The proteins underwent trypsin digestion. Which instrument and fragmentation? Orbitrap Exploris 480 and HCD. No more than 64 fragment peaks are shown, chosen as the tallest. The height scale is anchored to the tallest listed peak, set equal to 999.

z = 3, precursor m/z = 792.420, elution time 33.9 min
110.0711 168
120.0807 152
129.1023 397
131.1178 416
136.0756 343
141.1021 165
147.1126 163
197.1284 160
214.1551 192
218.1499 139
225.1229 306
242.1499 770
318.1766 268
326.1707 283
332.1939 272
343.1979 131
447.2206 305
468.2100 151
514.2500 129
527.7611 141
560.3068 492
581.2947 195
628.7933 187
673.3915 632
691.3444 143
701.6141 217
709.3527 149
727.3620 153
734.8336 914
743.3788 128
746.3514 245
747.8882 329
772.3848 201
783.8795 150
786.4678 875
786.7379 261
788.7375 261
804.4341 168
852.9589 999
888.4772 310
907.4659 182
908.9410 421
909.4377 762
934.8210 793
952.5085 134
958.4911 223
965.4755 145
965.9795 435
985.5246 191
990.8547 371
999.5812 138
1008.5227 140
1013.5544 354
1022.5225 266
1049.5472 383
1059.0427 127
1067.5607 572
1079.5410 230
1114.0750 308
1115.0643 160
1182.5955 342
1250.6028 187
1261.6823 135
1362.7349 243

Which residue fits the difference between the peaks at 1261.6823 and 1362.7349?
Between the peaks lies a gap of 101.0526, matching threonine (T), for which the residue mass is 101.0477.

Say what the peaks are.
- 147.1126: y1
- 318.1766: y3
- 447.2206: y4
- 560.3068: y5
- 673.3915: y6
- 786.4678: y7
- 999.5812: y9
- 1261.6823: y11
- 1362.7349: y12
- 952.5085: y17++
- 1067.5607: y19++
- 242.1499: b2
- 343.1979: b3
- 1115.0643: b20++
- 129.1023: y1-H2O
- 1008.5227: y18-NH3++
- 1059.0427: y19-NH3++
- 225.1229: b2-NH3
- 326.1707: b3-NH3
- 214.1551: a2
- 786.7379: precursor-NH3+++
- 120.0807: imm(F)

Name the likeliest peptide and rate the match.
1) LQTEEGQKVTFDNVLLLENGK 99%

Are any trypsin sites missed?
Missed sites: 1, after K8.

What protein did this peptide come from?
Large ribosomal subunit protein bL21 (rplU, F0RE87, Cellulophaga lytica), residues 25 to 45.

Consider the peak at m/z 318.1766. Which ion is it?
The annotation at m/z 318.1766 is y3, which stands for the last 3 residues (NGK), charge 1+.

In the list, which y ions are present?
y1, y3, y4, y5, y6, y7, y9, y11, y12, y17 and y19.